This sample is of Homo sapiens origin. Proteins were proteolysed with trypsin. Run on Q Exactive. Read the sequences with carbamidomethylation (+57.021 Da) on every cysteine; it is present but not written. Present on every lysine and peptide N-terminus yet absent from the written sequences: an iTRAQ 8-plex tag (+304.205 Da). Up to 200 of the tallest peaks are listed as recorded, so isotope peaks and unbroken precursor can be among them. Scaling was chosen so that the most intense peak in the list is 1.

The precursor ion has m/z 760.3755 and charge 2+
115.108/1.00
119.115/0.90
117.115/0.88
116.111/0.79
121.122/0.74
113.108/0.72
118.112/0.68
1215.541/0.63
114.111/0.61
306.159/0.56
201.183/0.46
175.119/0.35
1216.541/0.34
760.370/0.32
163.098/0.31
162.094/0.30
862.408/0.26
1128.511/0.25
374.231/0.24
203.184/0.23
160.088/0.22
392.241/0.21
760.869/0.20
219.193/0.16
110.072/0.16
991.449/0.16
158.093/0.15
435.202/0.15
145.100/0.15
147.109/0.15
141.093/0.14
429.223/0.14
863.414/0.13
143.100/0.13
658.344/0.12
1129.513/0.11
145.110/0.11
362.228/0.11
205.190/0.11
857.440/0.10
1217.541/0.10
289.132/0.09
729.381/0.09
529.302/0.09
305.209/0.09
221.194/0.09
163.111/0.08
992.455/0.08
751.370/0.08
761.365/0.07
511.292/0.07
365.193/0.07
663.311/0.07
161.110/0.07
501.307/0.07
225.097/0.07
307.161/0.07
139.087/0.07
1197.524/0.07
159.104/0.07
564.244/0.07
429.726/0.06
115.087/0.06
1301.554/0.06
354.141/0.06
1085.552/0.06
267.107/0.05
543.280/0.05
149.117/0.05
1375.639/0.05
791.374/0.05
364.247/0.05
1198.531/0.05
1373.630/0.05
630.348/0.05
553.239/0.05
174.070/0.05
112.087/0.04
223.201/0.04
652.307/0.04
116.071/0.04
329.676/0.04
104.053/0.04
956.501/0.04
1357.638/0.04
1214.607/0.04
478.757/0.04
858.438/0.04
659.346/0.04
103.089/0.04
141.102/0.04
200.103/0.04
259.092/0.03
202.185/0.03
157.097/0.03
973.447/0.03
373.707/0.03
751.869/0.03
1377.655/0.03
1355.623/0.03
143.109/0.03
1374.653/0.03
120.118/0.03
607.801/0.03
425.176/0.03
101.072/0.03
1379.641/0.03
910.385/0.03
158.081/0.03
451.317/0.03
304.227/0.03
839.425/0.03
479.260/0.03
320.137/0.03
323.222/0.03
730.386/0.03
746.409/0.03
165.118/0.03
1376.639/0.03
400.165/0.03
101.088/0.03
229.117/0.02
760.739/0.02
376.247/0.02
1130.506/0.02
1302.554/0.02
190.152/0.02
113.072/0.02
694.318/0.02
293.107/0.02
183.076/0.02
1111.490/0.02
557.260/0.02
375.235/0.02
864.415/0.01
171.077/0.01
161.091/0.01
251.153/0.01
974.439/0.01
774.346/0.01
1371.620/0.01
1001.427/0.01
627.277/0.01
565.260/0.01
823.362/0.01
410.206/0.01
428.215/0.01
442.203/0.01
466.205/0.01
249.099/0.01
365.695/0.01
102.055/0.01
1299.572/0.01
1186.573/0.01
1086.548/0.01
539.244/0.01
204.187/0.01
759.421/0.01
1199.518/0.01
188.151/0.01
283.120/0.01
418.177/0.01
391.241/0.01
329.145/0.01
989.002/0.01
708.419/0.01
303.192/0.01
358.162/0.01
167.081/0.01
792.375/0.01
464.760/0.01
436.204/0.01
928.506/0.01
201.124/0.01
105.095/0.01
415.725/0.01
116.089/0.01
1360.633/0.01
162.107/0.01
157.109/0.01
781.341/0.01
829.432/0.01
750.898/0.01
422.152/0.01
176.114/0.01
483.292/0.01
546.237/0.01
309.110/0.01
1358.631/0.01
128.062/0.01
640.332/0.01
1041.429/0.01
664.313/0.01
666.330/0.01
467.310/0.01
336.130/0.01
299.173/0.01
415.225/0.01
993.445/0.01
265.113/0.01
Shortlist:
1) SHEAQVQ[Deamidated]EMR, very high
Explained intensity: 61%
Bond coverage: 9 of 9
Protein: Myosin-11 (MYH11, P35749)
Location: 1189-1198
Species: Homo sapiens
Peak assignments:
immonium Q: 101.07
immonium E: 102.06
immonium M: 104.05
immonium H: 110.07
immonium R-NH3: 112.09
tag reporter: 113.11
tag reporter: 114.11
tag reporter: 115.11
tag reporter: 116.11
tag reporter: 117.12
tag reporter: 118.11
tag reporter: 119.12
tag reporter: 120.12
tag reporter: 121.12
y1-H2O: 157.11
y1-NH3: 158.09
y1: 175.12
AQ internal: 200.10
VQ[Deamidated]-CO internal: 201.12
VQ[Deamidated] internal: 229.12
HE-H2O internal: 249.10
Q[Deamidated]E internal: 259.09
HE internal: 267.11
y2-NH3: 289.13
AQV internal: 299.17
cleaved tag: 305.21
y2: 306.16
y2 isotope: 307.16
EAQ internal: 329.15
VQ[Deamidated]E internal: 358.16
a1: 364.25
b1: 392.24
y3-NH3: 418.18
EAQV internal: 428.22
b5²⁺: 429.22
b5²⁺ isotope: 429.73
y3: 435.20
y3 isotope: 436.20
HEAQ internal: 466.21
b6²⁺: 478.76
b6²⁺ isotope: 479.26
a2: 501.31
b2-H2O: 511.29
b2: 529.30
b7²⁺: 543.28
y4-H2O: 546.24
y4: 564.24
b8²⁺: 607.80
a3: 630.35
b3-H2O: 640.33
b3: 658.34
b3 isotope: 659.35
y5: 663.31
y5 isotope: 664.31
b4: 729.38
b4 isotope: 730.39
prec-H2O²⁺: 751.37
prec-H2O²⁺ isotope: 751.87
y6-NH3: 774.35
y6: 791.37
y6 isotope: 792.38
b5-H2O: 839.43
b5: 857.44
b5 isotope: 858.44
y7: 862.41
y7 isotope: 863.41
y7 2nd isotope: 864.42
b6: 956.50
y8-H2O: 973.45
y8: 991.45
y8 isotope: 992.46
b7: 1085.55
b7 isotope: 1086.55
y9-NH3: 1111.49
y9: 1128.51
y9 isotope: 1129.51